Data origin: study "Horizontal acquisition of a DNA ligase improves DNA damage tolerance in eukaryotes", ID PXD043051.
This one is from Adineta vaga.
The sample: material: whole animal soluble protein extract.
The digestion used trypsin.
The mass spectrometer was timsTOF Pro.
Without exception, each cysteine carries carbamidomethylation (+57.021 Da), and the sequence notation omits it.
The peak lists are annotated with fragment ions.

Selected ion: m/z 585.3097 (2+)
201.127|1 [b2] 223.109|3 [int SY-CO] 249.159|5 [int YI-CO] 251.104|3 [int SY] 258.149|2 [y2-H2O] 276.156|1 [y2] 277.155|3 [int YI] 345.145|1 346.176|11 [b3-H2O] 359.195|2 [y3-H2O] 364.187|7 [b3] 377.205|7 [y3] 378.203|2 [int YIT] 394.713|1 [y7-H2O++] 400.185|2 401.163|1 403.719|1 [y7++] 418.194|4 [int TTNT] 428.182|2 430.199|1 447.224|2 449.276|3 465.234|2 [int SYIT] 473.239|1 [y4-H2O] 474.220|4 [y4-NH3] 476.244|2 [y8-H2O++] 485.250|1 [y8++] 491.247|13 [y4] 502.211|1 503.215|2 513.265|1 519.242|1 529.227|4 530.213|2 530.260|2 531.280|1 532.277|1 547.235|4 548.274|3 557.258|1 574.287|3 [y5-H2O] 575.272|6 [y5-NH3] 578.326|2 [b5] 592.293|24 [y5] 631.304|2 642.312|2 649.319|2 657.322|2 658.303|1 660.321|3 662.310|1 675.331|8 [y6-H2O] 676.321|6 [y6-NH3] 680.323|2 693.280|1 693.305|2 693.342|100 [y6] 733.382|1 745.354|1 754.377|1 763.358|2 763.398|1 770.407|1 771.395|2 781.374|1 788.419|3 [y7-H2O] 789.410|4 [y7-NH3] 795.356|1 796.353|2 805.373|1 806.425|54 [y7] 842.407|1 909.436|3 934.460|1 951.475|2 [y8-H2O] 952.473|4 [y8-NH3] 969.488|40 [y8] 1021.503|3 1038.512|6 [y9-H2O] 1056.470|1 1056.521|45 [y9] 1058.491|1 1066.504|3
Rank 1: ISYITTNTEK, probability 0.99
Mods: none
Molecular formula: C51H84N12O19
Theoretical neutral mass: 1168.5976 Da
Error: +6.2 ppm
Neutral mass: 1168.605 Da
Residues whose order the peaks leave open: E9-K10